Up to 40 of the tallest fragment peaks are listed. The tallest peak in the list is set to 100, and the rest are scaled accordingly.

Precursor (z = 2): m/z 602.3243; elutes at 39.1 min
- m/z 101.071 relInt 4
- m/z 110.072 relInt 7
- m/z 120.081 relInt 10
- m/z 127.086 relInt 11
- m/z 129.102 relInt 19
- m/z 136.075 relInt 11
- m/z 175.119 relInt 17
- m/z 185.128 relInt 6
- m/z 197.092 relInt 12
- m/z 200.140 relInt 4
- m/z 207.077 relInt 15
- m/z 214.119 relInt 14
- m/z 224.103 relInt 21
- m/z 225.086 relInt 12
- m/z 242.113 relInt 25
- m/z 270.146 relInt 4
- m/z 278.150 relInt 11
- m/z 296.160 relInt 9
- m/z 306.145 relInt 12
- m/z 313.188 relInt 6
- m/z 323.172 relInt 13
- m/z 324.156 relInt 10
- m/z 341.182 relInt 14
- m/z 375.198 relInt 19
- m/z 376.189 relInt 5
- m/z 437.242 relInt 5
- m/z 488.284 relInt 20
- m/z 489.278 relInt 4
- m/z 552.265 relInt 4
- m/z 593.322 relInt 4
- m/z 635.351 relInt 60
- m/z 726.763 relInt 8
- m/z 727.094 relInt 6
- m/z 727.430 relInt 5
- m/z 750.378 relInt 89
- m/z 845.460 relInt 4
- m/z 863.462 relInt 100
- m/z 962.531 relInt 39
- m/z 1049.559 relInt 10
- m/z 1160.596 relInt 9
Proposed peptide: (+26)-QSVLDFIAER, 75%
Observed mass: 1202.634 Da
What each peak is: 101.07: Imm-Q; 120.08: Imm-F; 127.09: a1; 175.12: y1; 185.13: internal IA; 214.12: a2; 224.10: b2-H2O; 225.09: b2-NH3; 242.11: b2; 313.19: a3; 323.17: b3-H2O; 324.16: b3-NH3; 341.18: b3; 375.20: y3; 376.19: internal LDF; 437.24: b4-NH3; 488.28: y4; 552.27: b5-NH3; 593.32: parent-H2O++; 635.35: y5; 750.38: y6; 863.46: y7; 962.53: y8; 1049.56: y9

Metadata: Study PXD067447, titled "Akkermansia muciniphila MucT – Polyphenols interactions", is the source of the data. This sample is of Akkermansia muciniphila ATCC BAA-835 origin. Enzyme: trypsin. Acquisition details: instrument Orbitrap Exploris 480, fragmentation HCD.